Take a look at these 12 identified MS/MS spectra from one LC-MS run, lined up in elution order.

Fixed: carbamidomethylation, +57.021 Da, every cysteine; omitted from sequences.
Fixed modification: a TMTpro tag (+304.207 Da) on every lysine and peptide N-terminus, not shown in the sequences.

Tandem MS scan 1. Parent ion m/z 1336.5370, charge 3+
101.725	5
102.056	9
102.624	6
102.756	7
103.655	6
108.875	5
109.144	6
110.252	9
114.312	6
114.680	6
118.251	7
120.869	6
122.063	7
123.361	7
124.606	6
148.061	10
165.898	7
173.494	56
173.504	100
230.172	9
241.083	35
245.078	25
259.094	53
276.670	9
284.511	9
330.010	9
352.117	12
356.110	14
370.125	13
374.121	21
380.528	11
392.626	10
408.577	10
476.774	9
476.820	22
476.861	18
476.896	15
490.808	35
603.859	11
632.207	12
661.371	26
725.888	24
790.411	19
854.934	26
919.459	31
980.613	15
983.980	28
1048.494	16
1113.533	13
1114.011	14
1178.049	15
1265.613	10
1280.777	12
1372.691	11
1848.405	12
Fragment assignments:
- y1, 148.061
- b3, 980.613
- b3(2+), 490.808
- b5(2+), 603.859
- b6(2+), 661.371
- b7(2+), 725.888
- b8(2+), 790.411
- b9(2+), 854.934
- b10(2+), 919.459
- b11(2+), 983.980
- b12(2+), 1048.494
- y2-H2O, 259.094
- y3-H2O, 374.121
- y5-H2O, 632.207
- imm(E), 102.056
Candidate: KNEPEDEEEEEEEEEEEDDEEEEEDEE
Confidence: 0.90

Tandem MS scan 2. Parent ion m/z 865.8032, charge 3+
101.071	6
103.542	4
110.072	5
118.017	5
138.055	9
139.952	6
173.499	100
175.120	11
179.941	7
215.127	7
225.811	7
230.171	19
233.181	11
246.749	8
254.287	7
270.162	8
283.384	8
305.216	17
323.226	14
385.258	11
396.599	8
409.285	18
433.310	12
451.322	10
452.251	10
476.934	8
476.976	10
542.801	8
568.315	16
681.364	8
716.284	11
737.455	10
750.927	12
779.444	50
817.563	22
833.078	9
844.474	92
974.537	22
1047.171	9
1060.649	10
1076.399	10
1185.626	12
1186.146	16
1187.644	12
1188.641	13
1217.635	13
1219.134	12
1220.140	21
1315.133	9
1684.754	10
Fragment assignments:
- y1, 175.120
- y3, 385.258
- y4, 817.563
- y4(2+), 409.285
- y7, 1060.649
- y11(2+), 750.927
- y12(2+), 779.444
- b1, 452.251
- b6-CH4SO, 974.537
- prec-CH4SO(3+), 844.474
- imm(Q), 101.071
- intact tag, 305.216
Candidate: M[+15.9949]VMIQDGPQNTGADKPLR
Confidence: 0.85
Could also be: another sequence or form (confidence 0.15)

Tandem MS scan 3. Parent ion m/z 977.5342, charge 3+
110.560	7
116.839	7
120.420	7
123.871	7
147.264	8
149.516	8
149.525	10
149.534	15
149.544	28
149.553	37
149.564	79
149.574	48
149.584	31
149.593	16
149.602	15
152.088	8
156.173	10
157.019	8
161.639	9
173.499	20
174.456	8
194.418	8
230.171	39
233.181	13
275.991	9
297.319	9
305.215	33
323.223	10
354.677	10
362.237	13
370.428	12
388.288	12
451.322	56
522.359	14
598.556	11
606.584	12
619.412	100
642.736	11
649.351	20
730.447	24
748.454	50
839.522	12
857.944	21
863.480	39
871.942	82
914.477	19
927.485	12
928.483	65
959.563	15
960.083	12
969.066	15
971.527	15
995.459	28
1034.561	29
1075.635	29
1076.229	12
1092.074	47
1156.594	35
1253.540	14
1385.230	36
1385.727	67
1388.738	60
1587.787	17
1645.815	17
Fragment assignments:
- y1, 451.322
- y2, 522.359
- y3, 619.412
- y4, 748.454
- y5, 863.480
- y7, 1075.635
- y10(2+), 839.522
- b1, 362.237
- b4, 649.351
- b8, 995.459
- b10, 1253.540
- b12(2+), 871.942
- b13(2+), 928.483
- b15(2+), 1034.561
- b16(2+), 1092.074
- b17(2+), 1156.594
- y4-H2O, 730.447
- y12-H2O(2+), 959.563
- prec-H2O(3+), 971.527
- intact tag, 305.215
Candidate: GSAEGSSDEEGKLVIDEPAK
Confidence: 0.99

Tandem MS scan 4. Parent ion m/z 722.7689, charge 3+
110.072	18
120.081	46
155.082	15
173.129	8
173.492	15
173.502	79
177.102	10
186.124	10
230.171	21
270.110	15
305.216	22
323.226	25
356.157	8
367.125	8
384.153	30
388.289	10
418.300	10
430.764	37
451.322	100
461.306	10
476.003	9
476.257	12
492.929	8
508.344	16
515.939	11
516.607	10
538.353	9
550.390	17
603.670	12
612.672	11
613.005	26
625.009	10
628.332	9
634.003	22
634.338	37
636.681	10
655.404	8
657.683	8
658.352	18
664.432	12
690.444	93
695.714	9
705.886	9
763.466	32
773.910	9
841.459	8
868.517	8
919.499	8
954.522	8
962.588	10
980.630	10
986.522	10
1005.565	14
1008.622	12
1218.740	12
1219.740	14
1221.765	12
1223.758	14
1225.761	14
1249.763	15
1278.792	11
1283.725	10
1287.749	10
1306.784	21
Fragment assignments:
- y1, 451.322
- y2, 508.344
- y5, 763.466
- b8, 1249.763
- b9, 1306.784
- a8, 1221.765
- a9, 1278.792
- intact tag, 305.216
Candidate: QRTGILLYGPPGTGK
Confidence: 0.90

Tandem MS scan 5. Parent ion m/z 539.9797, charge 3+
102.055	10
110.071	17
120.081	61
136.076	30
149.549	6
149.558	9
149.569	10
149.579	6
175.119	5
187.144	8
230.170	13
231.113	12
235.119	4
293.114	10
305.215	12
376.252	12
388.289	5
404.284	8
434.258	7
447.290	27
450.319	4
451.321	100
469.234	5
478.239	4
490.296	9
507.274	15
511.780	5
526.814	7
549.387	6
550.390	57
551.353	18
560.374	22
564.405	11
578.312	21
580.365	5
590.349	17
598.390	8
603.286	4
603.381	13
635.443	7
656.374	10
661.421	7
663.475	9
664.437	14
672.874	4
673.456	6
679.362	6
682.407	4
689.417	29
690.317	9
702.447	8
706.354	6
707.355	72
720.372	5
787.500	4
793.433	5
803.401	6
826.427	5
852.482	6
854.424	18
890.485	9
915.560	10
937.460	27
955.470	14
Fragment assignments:
- y1, 175.119
- y6, 603.286
- y7, 690.317
- y8, 803.401
- b1, 376.252
- b2, 490.296
- b3, 603.381
- b4, 702.447
- imm(E), 102.055
- intact tag, 305.215
Candidate: ANLVLLSGANEGR
Confidence: 0.90
Probable co-eluting peptide: EVGVYEALK, charge 3, m/z 539.32; its peaks: y1 451.321, y2 564.405, b3 590.349, y3 635.443, b4 689.417, b5 852.482

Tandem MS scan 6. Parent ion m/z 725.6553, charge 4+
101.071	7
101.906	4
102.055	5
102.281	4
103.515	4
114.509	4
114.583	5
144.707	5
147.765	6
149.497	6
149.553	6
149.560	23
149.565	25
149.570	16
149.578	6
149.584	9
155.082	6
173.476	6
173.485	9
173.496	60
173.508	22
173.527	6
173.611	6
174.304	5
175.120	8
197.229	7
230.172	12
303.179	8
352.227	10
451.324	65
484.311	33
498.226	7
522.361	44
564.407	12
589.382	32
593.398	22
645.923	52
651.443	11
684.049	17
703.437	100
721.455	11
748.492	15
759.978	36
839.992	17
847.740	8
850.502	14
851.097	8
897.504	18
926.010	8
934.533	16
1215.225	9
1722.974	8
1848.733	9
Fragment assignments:
- y1, 451.324
- y2, 522.361
- y3, 593.398
- y4, 721.455
- y5, 850.502
- b3(2+), 484.311
- b5(2+), 589.382
- b6(2+), 645.923
- b7(2+), 703.437
- b8(2+), 759.978
- b9(2+), 839.992
- b10(2+), 897.504
- b11(2+), 926.010
- imm(Q), 101.071
- imm(E), 102.055
Candidate: EKTPLIDLCDGQAEQAAK
Confidence: 0.99

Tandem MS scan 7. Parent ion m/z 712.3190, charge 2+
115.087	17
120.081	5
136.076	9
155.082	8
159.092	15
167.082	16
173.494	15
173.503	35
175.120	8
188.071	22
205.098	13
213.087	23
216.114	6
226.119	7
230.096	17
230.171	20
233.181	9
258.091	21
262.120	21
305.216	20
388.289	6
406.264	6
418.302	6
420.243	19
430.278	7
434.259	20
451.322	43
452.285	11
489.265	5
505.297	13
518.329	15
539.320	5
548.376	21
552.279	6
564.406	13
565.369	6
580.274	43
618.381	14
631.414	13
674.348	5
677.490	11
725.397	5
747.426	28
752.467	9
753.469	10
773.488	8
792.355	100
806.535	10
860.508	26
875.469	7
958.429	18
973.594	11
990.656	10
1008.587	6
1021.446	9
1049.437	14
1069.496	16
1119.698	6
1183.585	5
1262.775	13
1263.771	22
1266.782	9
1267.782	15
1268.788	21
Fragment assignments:
- y1, 205.098
- y2, 262.120
- b1, 420.243
- b2, 580.274
- b4, 792.355
- b6, 1049.437
- a2, 552.279
- a6, 1021.446
- imm(W), 159.092
- intact tag, 305.216
Candidate: DCPDPCIGW
Confidence: 0.99

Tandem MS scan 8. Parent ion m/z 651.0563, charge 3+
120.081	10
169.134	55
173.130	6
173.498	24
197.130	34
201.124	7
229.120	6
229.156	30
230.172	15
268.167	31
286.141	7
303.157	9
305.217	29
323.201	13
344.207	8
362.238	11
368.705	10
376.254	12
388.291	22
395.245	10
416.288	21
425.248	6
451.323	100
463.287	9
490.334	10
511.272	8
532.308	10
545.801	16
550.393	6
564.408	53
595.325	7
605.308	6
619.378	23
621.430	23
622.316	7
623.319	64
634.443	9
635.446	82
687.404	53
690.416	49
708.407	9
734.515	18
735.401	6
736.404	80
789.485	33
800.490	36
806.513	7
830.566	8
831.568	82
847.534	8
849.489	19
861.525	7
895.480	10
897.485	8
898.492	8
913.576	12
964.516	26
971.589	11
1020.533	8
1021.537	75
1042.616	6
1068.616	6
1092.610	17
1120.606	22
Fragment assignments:
- y1, 451.323
- y2, 564.408
- y3, 635.446
- y4, 734.515
- y5, 831.568
- y5(2+), 416.288
- b1, 376.254
- b2, 463.287
- b3, 623.319
- b4, 736.404
- b5, 849.489
- b6, 964.516
- b7, 1021.537
- b8, 1120.606
- b3-H2O, 605.308
- a3, 595.325
- a4, 708.407
- a8, 1092.610
- VP-CO internal, 169.134
- VP internal, 197.130
- LD-CO internal, 201.124
- LD internal, 229.120
- PVA internal, 268.167
- LDG internal, 286.141
- intact tag, 305.217
Candidate: ASCLLDGVPVALK
Confidence: 0.99

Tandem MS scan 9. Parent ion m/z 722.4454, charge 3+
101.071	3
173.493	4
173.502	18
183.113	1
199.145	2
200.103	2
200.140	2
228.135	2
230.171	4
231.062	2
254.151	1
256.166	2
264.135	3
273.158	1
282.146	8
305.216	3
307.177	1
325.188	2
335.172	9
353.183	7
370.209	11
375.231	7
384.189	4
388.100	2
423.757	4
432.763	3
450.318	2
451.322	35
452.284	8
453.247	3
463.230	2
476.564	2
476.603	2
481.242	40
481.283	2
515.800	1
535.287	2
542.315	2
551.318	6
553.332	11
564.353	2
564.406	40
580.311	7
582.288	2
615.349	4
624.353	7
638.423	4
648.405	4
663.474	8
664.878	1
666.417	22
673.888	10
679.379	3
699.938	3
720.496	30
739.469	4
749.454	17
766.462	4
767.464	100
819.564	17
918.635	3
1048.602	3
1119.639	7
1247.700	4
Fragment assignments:
- y1, 451.322
- y2, 564.406
- y3, 663.474
- y4, 720.496
- y5, 819.564
- y6, 918.635
- y11(2+), 699.938
- b1, 452.284
- b2, 553.332
- b3, 666.417
- b4, 767.464
- b7, 1048.602
- b8, 1119.639
- b9, 1247.700
- b3-H2O, 648.405
- b4-H2O, 749.454
- a3, 638.423
- a4, 739.469
- VV internal, 199.145
- AQ internal, 200.103
- QV-CO internal, 200.140
- QV internal, 228.135
- VVG internal, 256.166
- PPS-H2O internal, 264.135
- PPS internal, 282.146
- PPSA internal, 353.183
- PSAQ internal, 384.189
- PPSAQ internal, 481.242
- PPSAQV internal, 580.311
- imm(Q), 101.071
- intact tag, 305.216
Candidate: FTITPPSAQVVGVLK
Confidence: 0.99

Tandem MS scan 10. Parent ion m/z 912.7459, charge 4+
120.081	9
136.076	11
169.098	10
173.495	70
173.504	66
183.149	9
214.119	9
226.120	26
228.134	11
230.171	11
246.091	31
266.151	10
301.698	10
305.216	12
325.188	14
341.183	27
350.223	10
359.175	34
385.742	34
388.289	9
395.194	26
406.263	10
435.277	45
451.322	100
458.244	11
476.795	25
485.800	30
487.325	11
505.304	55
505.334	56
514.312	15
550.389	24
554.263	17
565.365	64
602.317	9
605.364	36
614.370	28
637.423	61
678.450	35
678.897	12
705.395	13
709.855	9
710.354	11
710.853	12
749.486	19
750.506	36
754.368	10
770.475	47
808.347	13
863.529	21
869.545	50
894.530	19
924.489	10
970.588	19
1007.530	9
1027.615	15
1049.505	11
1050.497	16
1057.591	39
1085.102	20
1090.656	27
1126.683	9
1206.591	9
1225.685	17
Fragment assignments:
- y1, 451.322
- y2, 565.365
- y3, 678.450
- y4, 749.486
- y5, 863.529
- y7, 1090.656
- b1, 406.263
- b2, 505.334
- b5, 770.475
- b6, 869.545
- b2-H2O, 487.325
- PPA internal, 266.151
- AVPG internal, 325.188
- imm(F), 120.081
- intact tag, 305.216
Candidate: TVPPAVPGVTFLSGGQSEEEASINLNAINK
Confidence: 0.90

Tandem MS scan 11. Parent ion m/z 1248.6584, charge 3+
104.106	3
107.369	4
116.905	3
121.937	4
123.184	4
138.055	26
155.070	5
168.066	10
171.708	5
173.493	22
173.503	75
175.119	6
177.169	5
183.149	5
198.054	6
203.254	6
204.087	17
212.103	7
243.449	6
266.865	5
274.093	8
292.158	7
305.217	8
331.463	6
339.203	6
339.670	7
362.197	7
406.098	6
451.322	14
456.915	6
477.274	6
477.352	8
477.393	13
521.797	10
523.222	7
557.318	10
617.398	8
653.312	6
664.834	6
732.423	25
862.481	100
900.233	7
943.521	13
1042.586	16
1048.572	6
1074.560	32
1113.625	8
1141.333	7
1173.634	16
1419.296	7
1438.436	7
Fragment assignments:
- y1, 175.119
- y8, 862.481
- y10, 1074.560
- y11, 1173.634
- b3, 617.398
- b4, 732.423
- b6, 943.521
- b7, 1042.586
- b8, 1113.625
- PIQ internal, 339.203
- FM[+15.9949]VE internal, 523.222
- intact tag, 305.217
Candidate: ALQDPNVAAFM[+15.9949]VEPIQGEAGVIVPDPGYLTGVR
Confidence: 0.90

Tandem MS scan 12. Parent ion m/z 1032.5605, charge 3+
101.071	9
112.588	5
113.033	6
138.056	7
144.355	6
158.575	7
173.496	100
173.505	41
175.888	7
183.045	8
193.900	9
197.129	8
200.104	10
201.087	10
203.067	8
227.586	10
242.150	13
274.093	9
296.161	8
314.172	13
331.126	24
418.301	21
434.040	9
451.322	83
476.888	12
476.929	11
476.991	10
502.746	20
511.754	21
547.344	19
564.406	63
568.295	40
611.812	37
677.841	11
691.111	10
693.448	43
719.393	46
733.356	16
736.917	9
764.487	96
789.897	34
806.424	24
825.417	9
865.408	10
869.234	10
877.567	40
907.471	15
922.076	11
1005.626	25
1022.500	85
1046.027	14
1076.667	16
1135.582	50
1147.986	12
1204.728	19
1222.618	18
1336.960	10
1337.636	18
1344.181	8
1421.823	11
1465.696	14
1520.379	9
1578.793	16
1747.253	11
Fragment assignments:
- y1, 451.322
- y2, 564.406
- y3, 693.448
- y4, 764.487
- y5, 877.567
- y6, 1005.626
- y7, 1076.667
- y8, 1204.728
- b1, 418.301
- b2, 547.344
- b4, 719.393
- b5, 806.424
- b6, 907.471
- b7, 1022.500
- b8, 1135.582
- b9, 1222.618
- b10, 1337.636
- b11, 1465.696
- b12, 1578.793
- QA internal, 200.104
- AE internal, 201.087
- DS internal, 203.067
- QI internal, 242.150
- IAE-H2O internal, 296.161
- IAE internal, 314.172
- SDQ internal, 331.126
- imm(Q), 101.071
Candidate: LEGDSTDLSDQIAELQAQIAELK
Confidence: 0.99

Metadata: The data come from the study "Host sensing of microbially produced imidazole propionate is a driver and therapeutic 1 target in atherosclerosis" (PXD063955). Taxon: Mus musculus. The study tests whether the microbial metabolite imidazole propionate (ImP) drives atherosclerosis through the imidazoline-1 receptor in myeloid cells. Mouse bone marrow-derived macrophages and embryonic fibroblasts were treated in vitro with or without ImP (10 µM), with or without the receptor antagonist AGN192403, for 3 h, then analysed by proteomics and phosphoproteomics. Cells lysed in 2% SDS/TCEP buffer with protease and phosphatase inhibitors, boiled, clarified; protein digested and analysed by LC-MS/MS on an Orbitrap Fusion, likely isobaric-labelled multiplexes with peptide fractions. Protein digestion was performed with trypsin. Instrument: Orbitrap Fusion (fragmentation by HCD).